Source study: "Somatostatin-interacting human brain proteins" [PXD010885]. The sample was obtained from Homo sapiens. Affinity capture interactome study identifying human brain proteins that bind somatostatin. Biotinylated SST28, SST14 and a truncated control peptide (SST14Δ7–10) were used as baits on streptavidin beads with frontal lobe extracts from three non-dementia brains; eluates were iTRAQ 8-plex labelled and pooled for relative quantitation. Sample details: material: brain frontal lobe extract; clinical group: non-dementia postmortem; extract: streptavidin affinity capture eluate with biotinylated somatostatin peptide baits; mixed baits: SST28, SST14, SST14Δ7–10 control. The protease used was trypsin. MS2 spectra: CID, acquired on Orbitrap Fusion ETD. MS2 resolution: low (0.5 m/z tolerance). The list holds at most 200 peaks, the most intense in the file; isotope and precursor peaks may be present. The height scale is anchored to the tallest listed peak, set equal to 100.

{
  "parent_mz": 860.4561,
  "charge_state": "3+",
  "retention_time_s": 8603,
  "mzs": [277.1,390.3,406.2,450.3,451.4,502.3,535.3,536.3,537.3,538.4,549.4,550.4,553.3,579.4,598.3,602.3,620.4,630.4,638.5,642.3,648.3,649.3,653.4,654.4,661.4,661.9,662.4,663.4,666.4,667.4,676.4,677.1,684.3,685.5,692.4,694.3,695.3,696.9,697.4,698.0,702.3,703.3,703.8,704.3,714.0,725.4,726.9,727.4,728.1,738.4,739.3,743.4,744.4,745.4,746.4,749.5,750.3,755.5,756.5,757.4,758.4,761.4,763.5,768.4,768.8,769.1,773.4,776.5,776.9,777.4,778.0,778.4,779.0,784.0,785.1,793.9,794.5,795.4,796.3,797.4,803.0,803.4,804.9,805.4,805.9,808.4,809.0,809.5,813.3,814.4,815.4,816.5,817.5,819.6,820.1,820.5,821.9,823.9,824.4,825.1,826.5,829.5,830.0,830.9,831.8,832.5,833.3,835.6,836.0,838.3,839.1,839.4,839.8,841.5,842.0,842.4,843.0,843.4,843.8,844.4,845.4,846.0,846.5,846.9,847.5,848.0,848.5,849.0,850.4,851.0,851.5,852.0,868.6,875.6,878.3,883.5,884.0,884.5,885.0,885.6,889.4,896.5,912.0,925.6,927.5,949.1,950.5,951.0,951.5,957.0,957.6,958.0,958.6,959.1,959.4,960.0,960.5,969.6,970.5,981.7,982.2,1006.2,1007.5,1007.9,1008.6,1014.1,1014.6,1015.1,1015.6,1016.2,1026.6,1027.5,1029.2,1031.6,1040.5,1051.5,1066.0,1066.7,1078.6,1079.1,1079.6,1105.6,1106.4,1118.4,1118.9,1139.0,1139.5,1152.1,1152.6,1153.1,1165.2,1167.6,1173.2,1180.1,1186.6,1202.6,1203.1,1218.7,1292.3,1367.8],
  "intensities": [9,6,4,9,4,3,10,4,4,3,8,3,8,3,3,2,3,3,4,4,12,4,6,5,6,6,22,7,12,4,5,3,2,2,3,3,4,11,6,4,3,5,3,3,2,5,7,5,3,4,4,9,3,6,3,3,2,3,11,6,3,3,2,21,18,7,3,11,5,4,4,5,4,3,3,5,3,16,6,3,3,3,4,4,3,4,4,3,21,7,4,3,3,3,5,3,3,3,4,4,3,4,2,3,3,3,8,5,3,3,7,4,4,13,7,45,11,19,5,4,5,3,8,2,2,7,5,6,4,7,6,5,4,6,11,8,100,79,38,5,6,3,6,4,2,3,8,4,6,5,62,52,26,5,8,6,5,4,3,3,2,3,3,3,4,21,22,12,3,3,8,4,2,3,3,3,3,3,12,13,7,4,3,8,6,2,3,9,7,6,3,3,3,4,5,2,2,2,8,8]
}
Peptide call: EFFEIM[Oxidation]PNYAK[iTRAQ8plex]NIIVGFAR (0.99)
Molecular formula: C114[13C]7H183N28[15N]O31S
Calculated mass: 2578.3561 Da
Precursor error: -3.7 ppm
Matched intensity: 28%
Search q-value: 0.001
Protein match: Propionyl-CoA carboxylase beta chain, mitochondrial (PCCB, P05166)
Position in protein: 328-346
Observed mass: 2578.346 Da
Residues whose order the peaks leave open: E1-F2, P7-Y9, A10-I13, G16-R19
What each peak is: b_2 = 277.1; y_4 = 450.3; b_4-H2O = 535.3; b_4-H2O 13C = 536.3; y_5 = 549.4; y_5 13C = 550.4; b_4 = 553.3; b_5-H2O = 648.3; b_5-H2O 13C = 649.3; y_6 = 662.4; y_6 13C = 663.4; b_5 = 666.4; b_5 13C = 667.4; y_10²⁺ = 696.9; y_17³⁺ = 768.8; b_6-H2O = 795.4; b_6-H2O 13C = 796.3; b_6 = 813.3; b_6 13C = 814.4; y_13²⁺ = 884.0; b_13-H2O²⁺ = 950.5; y_14²⁺ = 957.6; y_15²⁺ = 1014.1; y_16²⁺ = 1079.1; y_17²⁺ = 1152.1